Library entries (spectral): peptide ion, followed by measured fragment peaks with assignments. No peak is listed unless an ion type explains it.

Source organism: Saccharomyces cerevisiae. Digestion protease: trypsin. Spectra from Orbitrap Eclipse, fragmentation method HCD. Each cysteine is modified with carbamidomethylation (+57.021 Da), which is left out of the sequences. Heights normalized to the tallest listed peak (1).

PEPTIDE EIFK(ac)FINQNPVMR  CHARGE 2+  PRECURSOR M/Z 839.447
175.12  0.17 <y1>
197.13  0.07 <internal PV>
215.14  0.28 <a2>
225.12  0.05 <b2-H2O>
228.14  0.03 <internal IN>
243.13  0.16 <b2>
290.19  0.09 <internal FK(ac)-CO>
306.16  0.09 <y2>
318.18  0.32 <internal FK(ac)>
372.19  0.07 <b3-H2O>
375.20  0.06 <internal FIN>
390.20  0.05 <b3>
431.27  0.09 <internal IFK(ac)>
465.25  0.14 <internal FK(ac)F>
485.26  0.05 <y4-NH3>
502.28  0.34 <y4>
542.30  0.15 <b4-H2O>
560.31  0.14 <b4>
578.34  0.02 <internal IFK(ac)F>
599.30  0.03 <y5-NH3>
616.32  0.23 <y5>
644.85  0.03 <y10++>
689.37  0.04 <b5-H2O>
707.38  0.06 <b5>
727.36  0.03 <y6-NH3>
744.38  0.20 <y6>
841.40  0.05 <y7-NH3>
858.43  0.67 <y7>
954.49  0.05 <y8-NH3>
971.51  0.69 <y8>
1101.55  0.11 <y9-NH3>
1118.58  1.00 <y9>
1271.65  0.02 <y10-NH3>
1288.69  0.24 <y10>
1435.76  0.16 <y11>
ID confidence: 0.99

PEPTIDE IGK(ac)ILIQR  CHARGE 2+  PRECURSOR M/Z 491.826
126.09  0.46 <Imm-K(ac)-NH3>
143.12  0.06 <a2>
158.09  0.01 <y1-NH3>
171.11  0.06 <b2>
175.12  0.18 <y1>
199.18  0.02 <internal IL-CO>
227.18  0.03 <internal IL>
228.14  0.17 <internal GK(ac)>
242.15  0.01 <internal IQ>
284.20  0.05 <b5++>
286.15  0.06 <y2-NH3>
303.18  0.15 <y2>
313.22  0.04 <a3>
323.21  0.01 <b3-H2O>
340.26  0.01 <internal ILI>
341.22  0.65 <b3>
355.24  0.01 <internal LIQ>
397.28  0.02 <internal K(ac)IL>
399.24  0.03 <y3-NH3>
406.77  0.06 <y6++>
416.26  0.32 <y3>
426.31  0.05 <a4>
454.30  0.11 <b4>
512.32  0.03 <y4-NH3>
529.35  0.84 <y4>
539.39  0.01 <a5>
567.39  0.03 <b5>
625.41  0.02 <y5-NH3>
642.43  0.87 <y5>
812.54  0.23 <y6>
852.53  0.02 <y7-NH3>
869.56  1.00 <y7>
ID confidence: 0.99

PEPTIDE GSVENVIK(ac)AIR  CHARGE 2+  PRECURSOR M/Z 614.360
126.09  0.83 <Imm-K(ac)-NH3>
143.12  0.10 <Imm-K(ac)>
175.12  0.30 <y1>
226.12  0.31 <b3-H2O>
244.13  0.05 <b3>
288.20  0.10 <y2>
343.16  0.09 <internal VEN>
345.18  0.03 <a4>
355.16  0.04 <b4-H2O>
359.24  0.22 <y3>
373.17  0.05 <b4>
469.21  0.03 <b5-H2O>
470.19  0.10 <b5-NH3>
487.22  0.03 <b5>
529.35  0.47 <y4>
569.26  0.07 <b6-NH3>
586.29  0.06 <b6>
642.43  1.00 <y5>
741.50  0.36 <y6>
838.52  0.03 <y7-NH3>
855.54  0.75 <y7>
966.57  0.08 <y8-H2O>
967.57  0.08 <y8-NH3>
984.58  0.59 <y8>
1083.65  0.04 <y9>
ID confidence: 0.99